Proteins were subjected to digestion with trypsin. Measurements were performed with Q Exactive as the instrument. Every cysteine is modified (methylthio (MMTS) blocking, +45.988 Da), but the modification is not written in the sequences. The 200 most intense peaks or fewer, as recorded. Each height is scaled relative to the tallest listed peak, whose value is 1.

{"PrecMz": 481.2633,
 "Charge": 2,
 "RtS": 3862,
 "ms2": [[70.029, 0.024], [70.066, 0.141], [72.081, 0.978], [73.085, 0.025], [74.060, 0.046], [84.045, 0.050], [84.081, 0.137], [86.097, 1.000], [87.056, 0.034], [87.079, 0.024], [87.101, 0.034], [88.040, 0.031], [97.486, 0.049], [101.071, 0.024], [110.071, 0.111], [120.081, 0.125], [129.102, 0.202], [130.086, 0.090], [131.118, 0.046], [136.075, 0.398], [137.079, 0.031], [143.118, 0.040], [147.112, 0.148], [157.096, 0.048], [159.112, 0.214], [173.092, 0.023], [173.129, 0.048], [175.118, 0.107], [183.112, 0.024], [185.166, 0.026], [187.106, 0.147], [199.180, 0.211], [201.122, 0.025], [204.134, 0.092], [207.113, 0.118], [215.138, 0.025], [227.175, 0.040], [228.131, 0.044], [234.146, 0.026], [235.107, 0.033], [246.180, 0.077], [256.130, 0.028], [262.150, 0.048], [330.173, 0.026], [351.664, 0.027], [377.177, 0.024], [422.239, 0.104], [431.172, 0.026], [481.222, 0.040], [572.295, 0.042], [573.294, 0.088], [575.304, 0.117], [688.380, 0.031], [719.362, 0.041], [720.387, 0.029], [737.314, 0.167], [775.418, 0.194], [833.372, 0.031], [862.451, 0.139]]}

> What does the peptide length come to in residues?
A total of 9 residues.

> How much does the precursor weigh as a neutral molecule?
Multiplying (m/z − 1.00728) by 2 gives a neutral mass of 960.512 Da.

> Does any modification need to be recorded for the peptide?
No reportable modification.

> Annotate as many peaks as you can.
imm V = 72.081 | imm V isotope = 73.085 | imm K-17 = 84.081 | imm L/I = 86.097 | imm L/I isotope = 87.101 | imm D = 88.040 | y1-18 = 129.102 | y1-17 = 130.086 | y1 = 147.112 | a2 = 159.112 | int SI-28 = 173.129 | int SI-18 = 183.112 | b2 = 187.106 | int SI = 201.122 | y2 = 246.180 | b3-18 = 256.130 | int SIDD = 431.172 | y5 = 575.304 | y6 = 688.380 | y7 = 775.418 | y8 = 862.451

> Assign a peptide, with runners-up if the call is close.
1) VSSIDDVVK (99%)

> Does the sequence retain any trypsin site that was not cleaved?
No.